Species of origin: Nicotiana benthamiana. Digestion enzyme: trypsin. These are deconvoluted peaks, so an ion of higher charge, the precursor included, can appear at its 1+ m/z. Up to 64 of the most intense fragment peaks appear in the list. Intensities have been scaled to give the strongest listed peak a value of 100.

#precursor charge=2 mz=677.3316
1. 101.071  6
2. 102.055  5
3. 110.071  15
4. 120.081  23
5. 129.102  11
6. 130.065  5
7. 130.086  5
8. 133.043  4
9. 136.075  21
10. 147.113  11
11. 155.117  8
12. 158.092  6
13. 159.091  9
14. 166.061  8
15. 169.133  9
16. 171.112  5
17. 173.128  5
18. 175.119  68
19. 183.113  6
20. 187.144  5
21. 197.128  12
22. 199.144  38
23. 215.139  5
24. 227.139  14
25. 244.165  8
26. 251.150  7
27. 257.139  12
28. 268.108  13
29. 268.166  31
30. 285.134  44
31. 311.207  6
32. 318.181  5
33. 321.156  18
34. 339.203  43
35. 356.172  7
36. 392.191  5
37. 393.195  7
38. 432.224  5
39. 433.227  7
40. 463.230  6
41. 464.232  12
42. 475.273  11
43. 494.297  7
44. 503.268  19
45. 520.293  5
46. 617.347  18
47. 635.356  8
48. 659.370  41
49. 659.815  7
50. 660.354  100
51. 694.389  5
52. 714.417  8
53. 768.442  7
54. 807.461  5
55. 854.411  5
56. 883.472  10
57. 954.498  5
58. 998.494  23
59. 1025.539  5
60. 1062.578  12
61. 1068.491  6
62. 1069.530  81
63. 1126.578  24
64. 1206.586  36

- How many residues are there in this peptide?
  11 residues.

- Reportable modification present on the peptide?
  No reportable modification.

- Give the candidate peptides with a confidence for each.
  FHADDYVAFLR (very high)

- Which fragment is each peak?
  y1 (175.119); y6 (768.442); y7 (883.472); y8 (998.494); y9 (1069.530); y10 (1206.586); b2 (285.134); b3 (356.172); y1-NH3 (158.092); y7-H2O²⁺ (433.227); a2 (257.139); int VAF (318.181); H immonium (110.071); F immonium (120.081); Y immonium (136.075)

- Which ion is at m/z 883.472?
  m/z 883.472 corresponds to y7, i.e. the last 7 residues (DYVAFLR), charge 1+.

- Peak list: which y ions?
  y1, y6, y7, y8, y9 and y10.